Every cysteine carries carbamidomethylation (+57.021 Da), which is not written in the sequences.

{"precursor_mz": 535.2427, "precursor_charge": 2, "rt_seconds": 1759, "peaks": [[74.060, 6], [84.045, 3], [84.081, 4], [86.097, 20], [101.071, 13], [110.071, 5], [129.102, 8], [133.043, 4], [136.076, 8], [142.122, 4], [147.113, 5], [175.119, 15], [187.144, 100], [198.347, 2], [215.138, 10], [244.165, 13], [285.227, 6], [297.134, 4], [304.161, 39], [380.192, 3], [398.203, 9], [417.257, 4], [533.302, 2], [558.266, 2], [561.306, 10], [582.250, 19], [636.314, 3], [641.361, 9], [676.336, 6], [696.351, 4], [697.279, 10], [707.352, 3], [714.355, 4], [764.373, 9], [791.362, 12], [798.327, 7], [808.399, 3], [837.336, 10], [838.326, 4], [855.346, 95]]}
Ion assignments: 175.119 [y1 +R]; 304.161 [y2 +E]; 582.250 [y4 +YD]; 697.279 [y5 +D]; 798.327 [y6 +T]; 855.346 [y7 +G]; 215.138 [b2 +TL]; 837.336 [y7-H2O]; 838.326 [y7-NH3]; 74.060 [a1]; 187.144 [a2]; 244.165 [a3]; 84.045 [imm E-H2O]; 86.097 [imm L/I]; 136.076 [imm Y]
Top candidate: TLGTDYDER, 99%
Formula: C44H68N12O19 | Error: -1.4 ppm | Bonds covered: 6 of 8 | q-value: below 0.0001 | Protein's organism: Schistosoma mansoni | Observed mass: 1068.471 Da | Order not fixed by the main ion series: T1-L2, Y6-D7
Probable second peptide in the scan: GVHGLSYVDDGSGGKR, 3+, precursor 535.26. Ions: 417.257 [y4]; 561.306 [y6]; 676.336 [y7]; 714.355 [b7]; 791.362 [y8]

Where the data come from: The biological source of the sample is Schistosoma mansoni. Sample conditions: material: esophageal fragment of adult worm; time: adult, 45 days after mouse infection. Peptides were produced with trypsin as the protease. Recorded on Q Exactive HF.